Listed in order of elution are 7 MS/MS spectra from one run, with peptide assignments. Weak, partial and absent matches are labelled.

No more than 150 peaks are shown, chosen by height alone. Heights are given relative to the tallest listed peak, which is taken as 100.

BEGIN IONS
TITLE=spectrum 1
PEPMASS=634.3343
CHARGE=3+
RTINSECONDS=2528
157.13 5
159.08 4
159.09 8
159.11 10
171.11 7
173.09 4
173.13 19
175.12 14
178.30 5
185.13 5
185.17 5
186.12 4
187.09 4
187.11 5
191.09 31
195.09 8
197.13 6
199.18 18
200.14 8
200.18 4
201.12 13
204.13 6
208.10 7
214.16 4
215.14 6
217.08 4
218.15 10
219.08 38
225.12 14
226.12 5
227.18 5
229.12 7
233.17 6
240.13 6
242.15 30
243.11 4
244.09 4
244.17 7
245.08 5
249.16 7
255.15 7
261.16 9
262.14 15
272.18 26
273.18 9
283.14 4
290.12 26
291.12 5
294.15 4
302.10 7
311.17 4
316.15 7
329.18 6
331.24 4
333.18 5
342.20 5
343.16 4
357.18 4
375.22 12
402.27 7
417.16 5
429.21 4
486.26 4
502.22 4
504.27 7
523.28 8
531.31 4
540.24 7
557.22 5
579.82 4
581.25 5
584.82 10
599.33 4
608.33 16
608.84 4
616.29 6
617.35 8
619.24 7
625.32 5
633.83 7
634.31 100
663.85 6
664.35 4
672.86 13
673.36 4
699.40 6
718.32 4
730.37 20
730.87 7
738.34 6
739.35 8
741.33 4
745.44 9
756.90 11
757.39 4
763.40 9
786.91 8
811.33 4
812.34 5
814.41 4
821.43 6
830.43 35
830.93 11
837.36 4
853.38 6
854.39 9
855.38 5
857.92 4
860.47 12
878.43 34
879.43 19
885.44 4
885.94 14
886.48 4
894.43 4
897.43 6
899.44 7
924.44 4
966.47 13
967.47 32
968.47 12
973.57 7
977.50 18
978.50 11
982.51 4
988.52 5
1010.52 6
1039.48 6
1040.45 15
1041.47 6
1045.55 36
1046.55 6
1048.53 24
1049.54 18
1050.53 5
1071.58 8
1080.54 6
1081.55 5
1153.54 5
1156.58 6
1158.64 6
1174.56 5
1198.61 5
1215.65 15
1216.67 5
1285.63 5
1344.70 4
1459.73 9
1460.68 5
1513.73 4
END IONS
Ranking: {"LQSLN[Deamidated]EGLGQDKIELN[Deamidated]K": "confident, 99%"}
Chemical formula: C81H137N21O31
Calculated mass: 1899.9789 Da
Precursor error: +1.1 ppm
Matched intensity: 28%
Precursor neutral mass: 1899.981 Da
Labelled peaks: a2 at 214.16 | b2-NH3 at 225.12 | b2 at 242.15 | y2 at 262.14 | int(N[Deamidated]EG) at 302.10 | b3-H2O at 311.17 | int(SLN[Deamidated]) at 316.15 | b3 at 329.18 | int(EGLG) at 357.18 | y3 at 375.22 | int(GQDK) at 429.21 | y4-H2O at 486.26 | y4 at 504.27 | y9^2 at 523.28 | y10^2 at 579.82 | y5-H2O at 599.33 | y11^2 at 608.33 | y11^2 iso1 at 608.84 | y5 at 617.35 | y12-H2O^2 at 663.85 | y12-H2O^2 iso1 at 664.35 | y12^2 at 672.86 | y12^2 iso1 at 673.36 | y13^2 at 730.37 | y13^2 iso1 at 730.87 | y6 at 745.44 | y14^2 at 786.91 | y15-H2O^2 at 821.43 | y15^2 at 830.43 | y15^2 iso1 at 830.93 | y7 at 860.47 | y16-H2O^2 at 885.44 | y16-NH3^2 at 885.94 | y8 at 988.52 | y9 at 1045.55 | y10 at 1158.64 | y11 at 1215.65 | y12 at 1344.70 | y13 at 1459.73

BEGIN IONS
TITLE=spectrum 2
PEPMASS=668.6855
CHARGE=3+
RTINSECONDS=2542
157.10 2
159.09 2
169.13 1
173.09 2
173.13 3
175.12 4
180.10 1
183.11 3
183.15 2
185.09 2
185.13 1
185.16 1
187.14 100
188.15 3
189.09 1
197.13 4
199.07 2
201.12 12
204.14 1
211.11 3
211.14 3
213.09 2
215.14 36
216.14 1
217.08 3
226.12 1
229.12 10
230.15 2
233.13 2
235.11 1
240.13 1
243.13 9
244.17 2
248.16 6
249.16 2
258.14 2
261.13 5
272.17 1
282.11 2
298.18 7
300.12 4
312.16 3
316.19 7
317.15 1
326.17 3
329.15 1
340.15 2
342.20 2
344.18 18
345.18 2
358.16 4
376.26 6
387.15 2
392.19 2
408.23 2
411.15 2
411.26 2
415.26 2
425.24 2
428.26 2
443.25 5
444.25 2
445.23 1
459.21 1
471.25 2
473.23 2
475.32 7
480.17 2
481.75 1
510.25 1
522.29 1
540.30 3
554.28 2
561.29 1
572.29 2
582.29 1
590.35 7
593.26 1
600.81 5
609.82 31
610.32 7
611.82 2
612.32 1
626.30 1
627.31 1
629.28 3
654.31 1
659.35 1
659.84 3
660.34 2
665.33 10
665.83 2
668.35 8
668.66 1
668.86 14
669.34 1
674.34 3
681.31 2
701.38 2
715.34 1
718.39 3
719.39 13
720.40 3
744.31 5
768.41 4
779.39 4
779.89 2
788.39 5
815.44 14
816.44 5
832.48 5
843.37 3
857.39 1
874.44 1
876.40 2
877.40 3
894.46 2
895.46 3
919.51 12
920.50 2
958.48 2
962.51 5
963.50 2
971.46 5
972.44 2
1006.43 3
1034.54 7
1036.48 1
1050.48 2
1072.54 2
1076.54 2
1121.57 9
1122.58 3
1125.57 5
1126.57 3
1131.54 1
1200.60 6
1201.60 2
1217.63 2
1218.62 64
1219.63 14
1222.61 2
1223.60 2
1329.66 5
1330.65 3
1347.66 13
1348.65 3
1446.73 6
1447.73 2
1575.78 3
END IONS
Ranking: {"TITLEVEPSDSIEN[Deamidated]VKTK": "confident, 99%"}
Chemical formula: C86H146N20O34
Calculated mass: 2003.0310 Da
Precursor error: +1.8 ppm
Matched intensity: 72%
Precursor neutral mass: 2003.035 Da
Labelled peaks: int(PS-CO) at 157.10 | int(SI-CO) at 173.13 | int(SI-H2O) at 183.11 | int(PS) at 185.09 | a2 at 187.14 | a2 iso1 at 188.15 | b2-H2O at 197.13 | int(SI) at 201.12 | int(EV-H2O) at 211.11 | b2 at 215.14 | b2 iso1 at 216.14 | int(EV) at 229.12 | y2-H2O at 230.15 | int(LE) at 243.13 | y2 at 248.16 | y2 iso1 at 249.16 | int(PSD-H2O) at 282.11 | b3-H2O at 298.18 | int(PSD) at 300.12 | b3 at 316.19 | int(VEP) at 326.17 | int(EVE-H2O) at 340.15 | int(LEV) at 342.20 | int(TLE) at 344.18 | int(TLE) iso1 at 345.18 | int(EVE) at 358.16 | y3 at 376.26 | int(PSDS) at 387.15 | y7-NH3^2 at 408.23 | b4-H2O at 411.26 | int(TLEV) at 443.25 | int(TLEV) iso1 at 444.25 | int(LEVE) at 471.25 | y4 at 475.32 | b5-H2O at 540.30 | y10^2 at 561.29 | y5 at 590.35 | y11-H2O^2 at 600.81 | y11^2 at 609.82 | y11^2 iso1 at 610.32 | int(PSDSIE) at 629.28 | y12-H2O^2 at 665.33 | y12-H2O^2 iso1 at 665.83 | y12^2 at 674.34 | y6-H2O at 701.38 | y6 at 719.39 | y6 iso1 at 720.40 | b7-H2O at 768.41 | y14-H2O^2 at 779.39 | y14-H2O^2 iso1 at 779.89 | y14^2 at 788.39 | y7 at 832.48 | y16^2 at 895.46 | y8 at 919.51 | y9 at 1034.54 | y10 at 1121.57 | y11-H2O at 1200.60 | y11-H2O iso1 at 1201.60 | y11 at 1218.62 | y11 iso1 at 1219.63 | y12-H2O at 1329.66 | y12-NH3 at 1330.65 | y12 at 1347.66 | y13 at 1446.73 | y13 iso1 at 1447.73 | y14 at 1575.78

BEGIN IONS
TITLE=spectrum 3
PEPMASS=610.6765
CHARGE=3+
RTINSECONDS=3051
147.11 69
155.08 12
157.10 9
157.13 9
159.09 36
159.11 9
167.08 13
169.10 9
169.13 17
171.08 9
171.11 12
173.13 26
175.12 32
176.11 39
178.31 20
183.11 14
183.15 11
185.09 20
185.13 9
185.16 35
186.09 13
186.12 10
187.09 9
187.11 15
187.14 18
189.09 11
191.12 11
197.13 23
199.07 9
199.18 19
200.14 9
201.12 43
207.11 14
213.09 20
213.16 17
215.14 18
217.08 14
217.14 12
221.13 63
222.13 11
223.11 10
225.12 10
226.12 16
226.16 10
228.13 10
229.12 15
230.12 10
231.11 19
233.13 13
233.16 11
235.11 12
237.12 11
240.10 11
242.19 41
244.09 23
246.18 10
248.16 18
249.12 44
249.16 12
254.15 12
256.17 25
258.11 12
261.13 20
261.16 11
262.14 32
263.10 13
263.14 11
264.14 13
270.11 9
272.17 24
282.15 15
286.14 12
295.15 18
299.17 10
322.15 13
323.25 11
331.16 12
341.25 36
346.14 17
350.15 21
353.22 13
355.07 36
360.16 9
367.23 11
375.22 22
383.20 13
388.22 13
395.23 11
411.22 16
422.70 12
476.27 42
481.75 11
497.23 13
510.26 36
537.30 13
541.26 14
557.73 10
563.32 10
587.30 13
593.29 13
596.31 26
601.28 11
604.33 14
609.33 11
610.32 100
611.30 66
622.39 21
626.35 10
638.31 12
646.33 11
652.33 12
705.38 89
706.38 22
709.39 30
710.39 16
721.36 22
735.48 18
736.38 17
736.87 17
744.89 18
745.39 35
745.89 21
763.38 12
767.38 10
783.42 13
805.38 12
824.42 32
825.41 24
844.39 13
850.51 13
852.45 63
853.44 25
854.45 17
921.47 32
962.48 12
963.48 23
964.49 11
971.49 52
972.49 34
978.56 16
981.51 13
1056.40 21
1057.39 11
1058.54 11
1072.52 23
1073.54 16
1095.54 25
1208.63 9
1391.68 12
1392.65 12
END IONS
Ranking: {"LKVPPSIN[Deamidated]QFTQTLDK": "confident, 98%"}
Chemical formula: C83H136N20O26
Calculated mass: 1828.9935 Da
Precursor error: +7.8 ppm
Matched intensity: 28%
Precursor neutral mass: 1829.008 Da
Labelled peaks: y1 at 147.11 | b2 at 242.19 | y2 at 262.14 | int(PPS-H2O) at 264.14 | int(PPS) at 282.15 | b3-H2O at 323.25 | int(TQT) at 331.16 | b3 at 341.25 | y3 at 375.22 | int(PPSI) at 395.23 | y4 at 476.27 | y8-H2O^2 at 481.75 | int(PPSIN[Deamidated]) at 510.26 | b10^2 at 563.32 | y5-NH3 at 587.30 | y10-NH3^2 at 596.31 | y5 at 604.33 | b6 at 622.39 | int(PPSIN[Deamidated]Q) at 638.31 | y6 at 705.38 | y6 iso1 at 706.38 | b7 at 735.48 | y13-H2O^2 at 736.38 | y13-NH3^2 at 736.87 | y13^2 at 745.39 | y13^2 iso1 at 745.89 | b8 at 850.51 | y7 at 852.45 | y8-NH3 at 963.48 | y8-NH3 iso1 at 964.49 | b9 at 978.56 | y9 at 1095.54 | y10 at 1208.63

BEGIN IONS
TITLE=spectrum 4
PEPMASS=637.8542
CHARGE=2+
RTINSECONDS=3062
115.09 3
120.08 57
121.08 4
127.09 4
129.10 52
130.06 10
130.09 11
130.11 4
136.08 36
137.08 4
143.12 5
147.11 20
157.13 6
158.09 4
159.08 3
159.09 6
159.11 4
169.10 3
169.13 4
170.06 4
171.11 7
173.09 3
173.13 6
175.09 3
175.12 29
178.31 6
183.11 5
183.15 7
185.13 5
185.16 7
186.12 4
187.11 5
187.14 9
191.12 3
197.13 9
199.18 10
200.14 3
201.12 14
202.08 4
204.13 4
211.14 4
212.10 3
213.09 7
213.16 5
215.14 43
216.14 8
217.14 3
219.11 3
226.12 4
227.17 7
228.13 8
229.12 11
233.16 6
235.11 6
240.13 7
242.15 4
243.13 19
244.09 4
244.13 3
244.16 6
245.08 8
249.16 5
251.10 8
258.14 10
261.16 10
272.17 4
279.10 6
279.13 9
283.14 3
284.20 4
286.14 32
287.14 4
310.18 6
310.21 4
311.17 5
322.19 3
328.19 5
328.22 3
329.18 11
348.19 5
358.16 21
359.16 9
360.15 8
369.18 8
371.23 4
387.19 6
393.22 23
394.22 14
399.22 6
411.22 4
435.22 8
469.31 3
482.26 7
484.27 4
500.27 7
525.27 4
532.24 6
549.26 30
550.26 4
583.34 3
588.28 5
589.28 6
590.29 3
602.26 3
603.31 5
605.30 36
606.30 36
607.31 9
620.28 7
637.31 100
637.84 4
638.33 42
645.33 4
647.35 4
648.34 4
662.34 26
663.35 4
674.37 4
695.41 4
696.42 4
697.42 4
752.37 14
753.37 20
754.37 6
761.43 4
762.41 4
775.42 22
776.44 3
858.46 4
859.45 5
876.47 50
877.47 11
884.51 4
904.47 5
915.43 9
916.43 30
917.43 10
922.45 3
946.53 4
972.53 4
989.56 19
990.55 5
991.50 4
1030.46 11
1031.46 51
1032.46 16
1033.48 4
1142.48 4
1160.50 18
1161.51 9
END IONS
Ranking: no peptide assigned
Precursor neutral mass: 1273.694 Da

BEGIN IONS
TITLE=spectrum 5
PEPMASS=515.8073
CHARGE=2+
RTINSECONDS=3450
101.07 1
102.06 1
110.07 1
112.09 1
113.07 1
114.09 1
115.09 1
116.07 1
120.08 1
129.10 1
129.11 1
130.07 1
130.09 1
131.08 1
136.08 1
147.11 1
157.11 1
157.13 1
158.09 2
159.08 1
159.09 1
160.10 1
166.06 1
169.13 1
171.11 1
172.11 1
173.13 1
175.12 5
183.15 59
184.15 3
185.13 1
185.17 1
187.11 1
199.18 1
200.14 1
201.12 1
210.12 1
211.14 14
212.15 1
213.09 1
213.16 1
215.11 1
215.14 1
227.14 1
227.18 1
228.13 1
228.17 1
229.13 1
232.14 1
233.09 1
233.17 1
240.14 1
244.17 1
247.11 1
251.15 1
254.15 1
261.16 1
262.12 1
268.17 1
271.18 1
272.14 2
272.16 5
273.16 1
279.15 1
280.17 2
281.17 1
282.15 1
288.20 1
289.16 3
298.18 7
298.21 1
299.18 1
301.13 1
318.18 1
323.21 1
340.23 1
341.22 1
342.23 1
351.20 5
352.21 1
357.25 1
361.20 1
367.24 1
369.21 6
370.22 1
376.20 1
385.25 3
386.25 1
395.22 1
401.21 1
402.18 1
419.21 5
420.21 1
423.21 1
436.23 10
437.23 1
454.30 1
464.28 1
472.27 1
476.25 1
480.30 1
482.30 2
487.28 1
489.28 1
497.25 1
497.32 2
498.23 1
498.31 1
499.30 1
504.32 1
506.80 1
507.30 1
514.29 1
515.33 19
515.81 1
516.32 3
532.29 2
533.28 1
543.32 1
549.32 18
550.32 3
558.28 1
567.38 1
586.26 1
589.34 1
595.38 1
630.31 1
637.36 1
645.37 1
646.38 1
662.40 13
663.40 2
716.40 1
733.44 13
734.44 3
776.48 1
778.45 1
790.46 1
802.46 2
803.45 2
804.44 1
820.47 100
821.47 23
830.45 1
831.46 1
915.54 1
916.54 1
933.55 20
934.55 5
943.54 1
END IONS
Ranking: {"PISAILFGGR": "confident, 99%"}
Chemical formula: C48H79N13O12
Calculated mass: 1029.5971 Da
Precursor error: +2.8 ppm
Matched intensity: 87%
Precursor neutral mass: 1029.600 Da
Labelled peaks: imm(R-NH3) at 112.09 | imm(F) at 120.08 | imm(R) at 129.11 | int(SA-CO) at 131.08 | y1-H2O at 157.11 | int(AI-CO) at 157.13 | y1-NH3 at 158.09 | int(SA) at 159.08 | int(IS-CO) at 173.13 | y1 at 175.12 | a2 at 183.15 | a2 iso1 at 184.15 | int(AI) at 185.13 | int(IL-CO) at 199.18 | int(IS) at 201.12 | b2 at 211.14 | b2 iso1 at 212.15 | y2-NH3 at 215.11 | int(IL) at 227.18 | y2 at 232.14 | int(LF-CO) at 233.17 | int(ISA-H2O) at 254.15 | int(LF) at 261.16 | int(FGG) at 262.12 | y3-NH3 at 272.14 | int(ISA) at 272.16 | int(ISA) iso1 at 273.16 | b3-H2O at 280.17 | b3-H2O iso1 at 281.17 | y3 at 289.16 | b3 at 298.18 | int(AIL) at 298.21 | b3 iso1 at 299.18 | int(LFG) at 318.18 | a4 at 341.22 | a4 iso1 at 342.23 | b4-H2O at 351.20 | b4-H2O iso1 at 352.21 | b4 at 369.21 | b4 iso1 at 370.22 | int(ISAI) at 385.25 | int(ISAI) iso1 at 386.25 | y4-NH3 at 419.21 | y4-NH3 iso1 at 420.21 | y4 at 436.23 | y4 iso1 at 437.23 | a5 at 454.30 | b5-H2O at 464.28 | b5 at 482.30 | p-H2O^2 at 506.80 | p-H2O^2 iso1 at 507.30 | p^2 at 515.81 | y5-NH3 at 532.29 | y5 at 549.32 | y5 iso1 at 550.32 | a6 at 567.38 | b6 at 595.38 | y6-NH3 at 645.37 | y6-NH3 iso1 at 646.38 | y6 at 662.40 | y6 iso1 at 663.40 | y7-NH3 at 716.40 | y7 at 733.44 | y7 iso1 at 734.44 | y8-H2O at 802.46 | y8-NH3 at 803.45 | y8 at 820.47 | y8 iso1 at 821.47 | y9-H2O at 915.54 | y9-H2O iso1 at 916.54 | y9 at 933.55 | y9 iso1 at 934.55

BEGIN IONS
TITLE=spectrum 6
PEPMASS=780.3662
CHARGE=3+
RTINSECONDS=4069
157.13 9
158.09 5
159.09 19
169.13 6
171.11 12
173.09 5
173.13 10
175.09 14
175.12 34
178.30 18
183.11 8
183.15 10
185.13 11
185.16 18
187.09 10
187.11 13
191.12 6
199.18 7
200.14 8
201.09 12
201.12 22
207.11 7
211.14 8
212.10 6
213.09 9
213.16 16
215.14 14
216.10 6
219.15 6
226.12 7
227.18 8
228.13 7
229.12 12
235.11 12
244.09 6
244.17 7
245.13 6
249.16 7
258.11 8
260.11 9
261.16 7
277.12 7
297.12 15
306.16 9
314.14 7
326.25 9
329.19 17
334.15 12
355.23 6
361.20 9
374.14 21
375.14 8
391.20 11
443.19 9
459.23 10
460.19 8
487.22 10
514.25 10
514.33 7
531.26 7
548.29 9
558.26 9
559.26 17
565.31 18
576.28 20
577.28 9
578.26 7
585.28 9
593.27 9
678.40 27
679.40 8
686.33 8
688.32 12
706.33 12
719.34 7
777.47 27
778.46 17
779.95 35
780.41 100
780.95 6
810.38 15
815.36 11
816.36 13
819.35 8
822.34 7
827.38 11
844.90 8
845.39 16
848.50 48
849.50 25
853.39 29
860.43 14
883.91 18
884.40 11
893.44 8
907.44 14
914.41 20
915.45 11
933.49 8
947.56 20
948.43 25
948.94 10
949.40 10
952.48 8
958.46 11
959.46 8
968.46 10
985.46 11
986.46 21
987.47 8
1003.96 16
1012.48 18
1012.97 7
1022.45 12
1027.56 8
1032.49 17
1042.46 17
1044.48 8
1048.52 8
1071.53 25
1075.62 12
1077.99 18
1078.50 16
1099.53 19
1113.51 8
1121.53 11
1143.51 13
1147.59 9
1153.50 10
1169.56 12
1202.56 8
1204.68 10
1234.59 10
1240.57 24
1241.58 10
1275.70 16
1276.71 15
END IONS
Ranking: no peptide assigned
Precursor neutral mass: 2338.077 Da

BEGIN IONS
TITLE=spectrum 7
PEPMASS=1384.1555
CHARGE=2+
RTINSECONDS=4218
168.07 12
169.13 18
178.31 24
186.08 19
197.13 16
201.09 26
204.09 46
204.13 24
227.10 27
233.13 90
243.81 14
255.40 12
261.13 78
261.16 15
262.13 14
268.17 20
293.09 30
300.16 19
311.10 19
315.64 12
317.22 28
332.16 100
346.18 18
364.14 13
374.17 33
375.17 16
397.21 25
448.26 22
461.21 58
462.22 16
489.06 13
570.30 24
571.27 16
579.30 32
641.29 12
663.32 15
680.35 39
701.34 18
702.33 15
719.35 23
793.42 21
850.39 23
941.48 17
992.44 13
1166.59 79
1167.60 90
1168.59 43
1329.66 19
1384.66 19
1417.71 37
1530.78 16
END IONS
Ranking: {"M[Oxidation]IAEVDTTN[Deamidated]SGTISYPEFLTMMLGK with an M+1 precursor": "leaning, 75%", "M[Oxidation]IAEVDTTNSGTISYPEFLTMMLGK with an M+2 precursor": "doubtful, 15%"}
The 1 Da shift has two readings: isotope or deamidation.
Precursor neutral mass: 2766.296 Da (M+1 peak)
Labelled peaks, taking the likeliest candidate: b2-CH4SO at 197.13 | int(AE) at 201.09 | y2 at 204.13 | int(PE) at 227.10 | a2 at 233.13 | b2 at 261.13 | b2 iso1 at 262.13 | b3-CH4SO at 268.17 | int(AEV) at 300.16 | y3 at 317.22 | b3 at 332.16 | int(LTM) at 346.18 | int(TMM) at 364.14 | int(PEF) at 374.17 | int(PEF) iso1 at 375.17 | b4-CH4SO at 397.21 | y4 at 448.26 | b4 at 461.21 | y5 at 579.30 | y6-NH3 at 663.32 | y6 at 680.35 | int(PEFLTM) at 719.35 | y7 at 793.42 | y10 at 1166.59 | y10 iso1 at 1167.60 | y11 at 1329.66

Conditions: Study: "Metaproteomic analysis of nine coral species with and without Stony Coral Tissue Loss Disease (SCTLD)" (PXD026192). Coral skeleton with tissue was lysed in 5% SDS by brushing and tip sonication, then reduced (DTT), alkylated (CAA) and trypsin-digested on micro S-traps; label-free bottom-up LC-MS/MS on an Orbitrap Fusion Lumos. Sample details: organism: Pseudodiploria clivosa; material: coral nubbin (tissue with skeleton). Peptides were generated by digestion with trypsin. The mass spectrometer used for acquisition was Orbitrap Fusion Lumos.